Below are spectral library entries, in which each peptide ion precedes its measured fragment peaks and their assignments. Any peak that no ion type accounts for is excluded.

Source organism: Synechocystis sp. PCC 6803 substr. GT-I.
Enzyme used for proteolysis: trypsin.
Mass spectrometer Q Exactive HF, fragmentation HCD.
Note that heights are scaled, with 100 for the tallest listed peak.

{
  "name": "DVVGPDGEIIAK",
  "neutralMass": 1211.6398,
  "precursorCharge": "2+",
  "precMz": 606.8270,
  "MZ": [86.097, 127.087, 129.102, 147.113, 155.082, 157.097, 187.108, 215.103, 218.150, 254.150, 270.109, 314.171, 331.234, 371.193, 399.152, 421.735, 444.318, 450.246, 499.779, 512.236, 630.383, 745.409, 842.462, 899.484, 998.552],
  "height": [5, 9, 6, 8, 7, 6, 96, 100, 12, 5, 5, 11, 8, 6, 5, 60, 7, 21, 5, 6, 16, 14, 32, 78, 19],
  "label": ["imm. L/I", "internal-GP-CO", "y1-H2O", "y1", "internal-GP", "internal-VG", "a2", "b2", "y2", "internal-VGP", "internal-GPD", "b3", "y3", "b4", "internal-PDGE", "y8²⁺", "y4", "y9²⁺", "y10²⁺", "internal-PDGEI", "y6", "y7", "y8", "y9", "y10"]
}
How sure: very strong, 99%

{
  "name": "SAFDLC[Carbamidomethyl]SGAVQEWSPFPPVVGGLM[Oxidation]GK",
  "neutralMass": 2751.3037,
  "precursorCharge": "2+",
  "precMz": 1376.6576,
  "MZ": [421.171, 514.298, 521.276, 578.296, 613.368, 677.365, 873.481, 906.542, 909.379, 970.539, 1008.446, 1117.598, 1150.662, 1214.660, 1237.699, 1265.543, 1301.694, 1487.774, 1538.657, 1616.809, 1727.847, 1744.870, 1843.936],
  "height": [9, 8, 9, 38, 8, 30, 11, 28, 18, 100, 13, 11, 18, 47, 13, 9, 37, 17, 10, 10, 11, 11, 10],
  "label": ["b4", "y6-CH4SO", "y5", "y6", "y7-CH4SO", "y7", "y9", "y10-CH4SO", "b9", "y10", "b10", "y11", "y12-CH4SO", "y12", "y13-CH4SO", "b12", "y13", "y14", "b14", "y15", "y16-NH3", "y16", "y17"]
}
How sure: very strong, 99%

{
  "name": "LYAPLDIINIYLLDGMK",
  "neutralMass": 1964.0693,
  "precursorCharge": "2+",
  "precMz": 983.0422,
  "MZ": [136.076, 141.102, 169.097, 183.149, 211.144, 249.160, 277.155, 282.181, 326.171, 335.175, 348.192, 397.209, 439.256, 450.201, 504.281, 552.341, 563.287, 666.381, 673.354, 676.371, 809.450, 839.433, 844.965, 952.514, 1066.560, 1179.645, 1292.730, 1407.754, 1520.845, 1617.894, 1688.926],
  "height": [25, 5, 16, 47, 22, 75, 92, 5, 99, 23, 19, 29, 47, 27, 5, 23, 26, 17, 5, 23, 35, 64, 17, 24, 97, 100, 41, 78, 24, 66, 16],
  "label": ["imm. Y", "internal-AP-CO", "internal-AP", "internal-PL-CO", "internal-PL", "a2", "b2", "internal-APL", "internal-PLD", "y3", "b3", "internal-APLD", "internal-PLDI", "y4", "internal-INIY", "internal-PLDII", "y5", "internal-PLDIIN", "b6", "y6", "y14²⁺", "y7", "y15²⁺", "y8", "y9", "y10", "y11", "y12", "y13", "y14", "y15"]
}
How sure: very strong, 99%

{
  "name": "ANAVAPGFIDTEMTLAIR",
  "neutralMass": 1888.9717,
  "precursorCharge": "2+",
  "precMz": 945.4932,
  "MZ": [155.082, 171.113, 175.119, 186.087, 257.125, 285.156, 302.150, 328.197, 339.166, 356.193, 359.240, 399.235, 410.204, 415.234, 427.230, 530.262, 573.372, 704.411, 732.382, 767.901, 833.457, 934.503, 1049.531, 1162.614, 1309.686, 1366.705, 1463.757, 1534.794],
  "height": [3, 4, 4, 16, 42, 7, 6, 8, 6, 19, 3, 4, 5, 3, 6, 4, 3, 5, 25, 11, 3, 13, 17, 13, 4, 11, 100, 25],
  "label": ["internal-PG", "internal-AV", "y1", "b2", "b3", "internal-NAV", "internal-PGF", "a4", "b4-NH3", "b4", "y3", "a5", "b5-NH3", "internal-PGFI", "b5", "internal-PGFID", "y5", "y6", "y13²⁺", "y14²⁺", "y7", "y8", "y9", "y10", "y11", "y12", "y13", "y14"]
}
How sure: very strong, 99%